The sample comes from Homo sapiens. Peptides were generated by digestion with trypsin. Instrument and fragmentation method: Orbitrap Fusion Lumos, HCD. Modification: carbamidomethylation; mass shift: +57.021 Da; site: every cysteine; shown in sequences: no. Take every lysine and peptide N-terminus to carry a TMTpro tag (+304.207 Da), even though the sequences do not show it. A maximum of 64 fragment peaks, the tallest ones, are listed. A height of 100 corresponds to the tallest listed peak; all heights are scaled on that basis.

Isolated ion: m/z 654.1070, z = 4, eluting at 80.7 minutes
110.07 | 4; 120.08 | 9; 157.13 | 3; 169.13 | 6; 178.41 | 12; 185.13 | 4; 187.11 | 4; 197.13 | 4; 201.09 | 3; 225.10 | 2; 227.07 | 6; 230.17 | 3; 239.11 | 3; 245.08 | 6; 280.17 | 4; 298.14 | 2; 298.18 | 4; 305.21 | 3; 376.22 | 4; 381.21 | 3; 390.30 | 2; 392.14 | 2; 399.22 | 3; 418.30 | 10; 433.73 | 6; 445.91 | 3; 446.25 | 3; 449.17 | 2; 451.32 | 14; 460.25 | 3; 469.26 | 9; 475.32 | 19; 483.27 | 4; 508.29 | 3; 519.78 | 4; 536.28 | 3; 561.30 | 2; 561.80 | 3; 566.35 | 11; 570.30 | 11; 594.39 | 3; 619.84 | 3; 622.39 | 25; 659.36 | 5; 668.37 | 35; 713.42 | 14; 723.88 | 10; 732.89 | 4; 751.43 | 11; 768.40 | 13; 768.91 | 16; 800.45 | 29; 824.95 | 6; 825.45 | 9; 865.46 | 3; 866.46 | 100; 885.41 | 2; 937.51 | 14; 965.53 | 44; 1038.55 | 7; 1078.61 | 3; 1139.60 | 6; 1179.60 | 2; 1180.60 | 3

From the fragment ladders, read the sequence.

The neutral mass calculated from the precursor m/z 654.1070 and charge 4+ is 2612.399 Da.

The y series goes from the C-terminus, and its starting value is water plus a proton (19.018):
y1 451.32: +432.30 = K(+304.21)
y2 566.35: +115.03 = D
y3 713.42: +147.07 = F
y4 800.45: +87.03 = S
y5 937.51: +137.06 = H
y6 1038.55: +101.04 = T
y7 1139.60: +101.05 = T
Subtracting the last y ion from MH+: 1473.81 = an unread stretch

b ladder, starting at 1.007 for a proton, read from the N-terminus:
b1 418.30: +417.29 = L/I with the terminal +304.21
b2 475.32: +57.02 = G
b3 622.39: +147.07 = F
b4 751.43: +129.04 = E
b5 866.46: +115.03 = D
b6 965.53: +99.07 = V
b7 1078.61: +113.08 = L/I

Across the two ladders, b 1078.61 to the complement of y 1139.60: 396.20 = an unread stretch

These steps get as far as LGFEDVL<gap 396.20>TTHSFDK, leaving the gaps open. L = Leu or Ile.

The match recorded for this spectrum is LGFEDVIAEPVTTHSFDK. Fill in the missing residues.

396.20: AEPV, 396.201 by calculation
Calculated mass 2612.398 Da; observed 2612.399 Da.

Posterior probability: 99%
Ion assignments:
m/z 110.07: imm H
m/z 120.08: imm F
m/z 157.13: int. IA-CO
m/z 169.13: int. PV-CO
m/z 185.13: int. IA
m/z 197.13: int. PV
m/z 201.09: int. AE
m/z 225.10: int. HS
m/z 227.07: int. ED-H2O
m/z 239.11: int. TH
m/z 245.08: int. ED
m/z 280.17: int. PVT-H2O
m/z 298.14: int. AEP
m/z 298.18: int. PVT
m/z 305.21: cleaved tag
m/z 390.30: a1
m/z 392.14: int. FED
m/z 399.22: int. DVIA
m/z 418.30: b1
m/z 445.91: y9^3
m/z 446.25: y9^3 isotope
m/z 449.17: int. GFED
m/z 451.32: y1
m/z 460.25: y5-H2O^2
m/z 469.26: y5^2
m/z 475.32: b2
m/z 519.78: y6^2
m/z 536.28: int. PVTTH
m/z 561.30: y7-H2O^2
m/z 566.35: y2
m/z 570.30: y7^2
m/z 594.39: a3
m/z 619.84: y8^2
m/z 622.39: b3
m/z 659.36: y9-H2O^2
m/z 668.37: y9^2
m/z 713.42: y3
m/z 723.88: y10-H2O^2
m/z 732.89: y10^2
m/z 751.43: b4
m/z 768.40: y11^2
m/z 768.91: y11^2 isotope
m/z 800.45: y4
m/z 824.95: y12^2
m/z 825.45: y12^2 isotope
m/z 866.46: b5
m/z 937.51: y5
m/z 965.53: b6
m/z 1038.55: y6
m/z 1078.61: b7
m/z 1139.60: y7